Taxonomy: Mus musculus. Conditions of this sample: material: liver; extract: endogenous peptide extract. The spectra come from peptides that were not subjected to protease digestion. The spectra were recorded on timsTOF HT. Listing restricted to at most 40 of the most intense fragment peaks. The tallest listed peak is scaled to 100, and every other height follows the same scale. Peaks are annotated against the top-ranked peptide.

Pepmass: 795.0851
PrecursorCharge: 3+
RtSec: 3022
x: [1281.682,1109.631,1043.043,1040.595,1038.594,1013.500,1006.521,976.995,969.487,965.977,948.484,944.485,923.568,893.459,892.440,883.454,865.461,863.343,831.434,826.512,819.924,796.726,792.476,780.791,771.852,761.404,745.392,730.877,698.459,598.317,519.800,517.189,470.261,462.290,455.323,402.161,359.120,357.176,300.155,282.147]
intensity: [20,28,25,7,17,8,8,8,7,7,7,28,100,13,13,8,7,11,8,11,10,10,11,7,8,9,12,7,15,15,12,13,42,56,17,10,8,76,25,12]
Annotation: y4 455.32, y6 698.46, y7 826.51, y8 923.57, y8²⁺ 462.29, y9 1038.59, y9²⁺ 519.80, y10 1109.63, y12 1281.68, y16²⁺ 819.92, y17²⁺ 893.46, b3 300.16, b4 357.18, b5 470.26, b6 598.32, b7 745.39, b9 944.49, y18-H2O²⁺ 948.48, b3-H2O 282.15, GDAD internal 359.12
Top candidate: [+42.0106]-ASVGLQFQASAGDADPQSRPLLL [0.99]
PTMs: acetylation on the N-terminus
Chemical formula: C104H167N29O35
Mass error: +6.5 ppm
Bonds covered: 13 of 22
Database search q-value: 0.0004
Protein match: Probable aminopeptidase NPEPL1 (Npepl1, Q6NSR8)
Residues: 2-24
Organism: Mus musculus
Neutral mass: 2382.233 Da
Order not fixed by the main ion series: A1-V3, Q8-A9, S10-A11, G12-D13, S18-R19, P20-L23